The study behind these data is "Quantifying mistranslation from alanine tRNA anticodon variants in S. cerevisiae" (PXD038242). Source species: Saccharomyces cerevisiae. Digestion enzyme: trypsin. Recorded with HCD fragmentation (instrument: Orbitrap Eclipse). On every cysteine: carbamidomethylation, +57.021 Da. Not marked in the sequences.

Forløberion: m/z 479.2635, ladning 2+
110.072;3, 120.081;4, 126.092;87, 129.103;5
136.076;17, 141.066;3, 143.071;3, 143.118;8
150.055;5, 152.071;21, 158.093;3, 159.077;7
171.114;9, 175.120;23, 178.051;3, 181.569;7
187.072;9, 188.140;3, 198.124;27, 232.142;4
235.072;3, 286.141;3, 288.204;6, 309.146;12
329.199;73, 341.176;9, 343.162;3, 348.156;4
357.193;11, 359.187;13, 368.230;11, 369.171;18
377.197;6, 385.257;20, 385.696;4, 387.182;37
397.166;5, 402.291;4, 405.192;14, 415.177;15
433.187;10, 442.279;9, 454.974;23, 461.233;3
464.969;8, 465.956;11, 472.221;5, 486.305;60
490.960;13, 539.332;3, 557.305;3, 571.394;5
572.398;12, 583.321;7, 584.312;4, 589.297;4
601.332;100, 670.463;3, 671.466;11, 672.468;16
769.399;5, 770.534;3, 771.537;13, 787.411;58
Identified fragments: {"y_5": 601.332, "imm K(ac)-NH3": 126.092, "a_2": 329.199, "y_4": 486.305, "y_6": 787.411, "y_1": 175.120, "y_3": 385.257, "b_2": 357.193, "y_3-NH3": 368.230, "a_1": 143.118, "y_5-H2O": 583.321, "y_2": 288.204, "b_3": 472.221, "y_6-H2O": 769.399, "y_6-NH3^2": 385.696, "y_1-NH3": 158.093}
Peptide: K[+42.0106]WDTPLR
Reliability: secure, 98%
Could also be: none found
Mods: acetylation on K1; Molecular formula: C44H68N12O12; Monoisotopic mass: 956.5080 Da; Mass error: +4.7 ppm; Share of listed intensity explained: 53%; Protein match: Uncharacterized WD repeat-containing protein YNL035C (YNL035C, P53962); Precursor neutral mass: 956.512 Da; Stretches of unproven order: none